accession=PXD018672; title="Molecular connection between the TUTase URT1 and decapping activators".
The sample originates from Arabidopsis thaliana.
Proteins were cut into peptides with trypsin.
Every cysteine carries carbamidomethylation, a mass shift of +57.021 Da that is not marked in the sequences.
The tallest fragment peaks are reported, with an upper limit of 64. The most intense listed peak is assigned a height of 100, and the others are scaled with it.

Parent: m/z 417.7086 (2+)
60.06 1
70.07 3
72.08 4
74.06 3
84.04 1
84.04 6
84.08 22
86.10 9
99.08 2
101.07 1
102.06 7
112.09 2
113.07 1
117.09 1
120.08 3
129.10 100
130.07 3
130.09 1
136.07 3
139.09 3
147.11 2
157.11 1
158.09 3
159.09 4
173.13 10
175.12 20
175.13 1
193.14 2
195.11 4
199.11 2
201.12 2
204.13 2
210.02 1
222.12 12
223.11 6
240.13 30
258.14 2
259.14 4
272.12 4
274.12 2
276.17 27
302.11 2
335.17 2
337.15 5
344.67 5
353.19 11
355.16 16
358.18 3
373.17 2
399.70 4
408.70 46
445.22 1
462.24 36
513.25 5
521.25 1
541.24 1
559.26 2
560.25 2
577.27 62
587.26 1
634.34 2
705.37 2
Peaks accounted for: [(175.12, "y1 +R"), (276.17, "y2 +T"), (462.24, "y3 +W"), (577.27, "y4 +D"), (201.12, "b2 +VT"), (258.14, "b3 +G"), (373.17, "b4 +D"), (157.11, "y1-H2O"), (158.09, "y1-NH3"), (259.14, "y2-NH3"), (445.22, "y3-NH3"), (559.26, "y4-H2O"), (560.25, "y4-NH3"), (240.13, "b3-H2O"), (355.16, "b4-H2O"), (541.24, "b5-H2O"), (173.13, "a2"), (408.70, "precursor-H2O++"), (274.12, "internal DW-CO"), (302.11, "internal DW"), (72.08, "immonium V"), (74.06, "immonium T"), (112.09, "immonium R-NH3"), (159.09, "immonium W")]
Best hit: VTGDWTR [98%]
Modified residues: none | Calculated mass: 833.4032 Da | Share of listed intensity explained: 54% | Cleavages seen: 5 of 6 | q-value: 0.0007 | Stretches of unproven order: V1-T2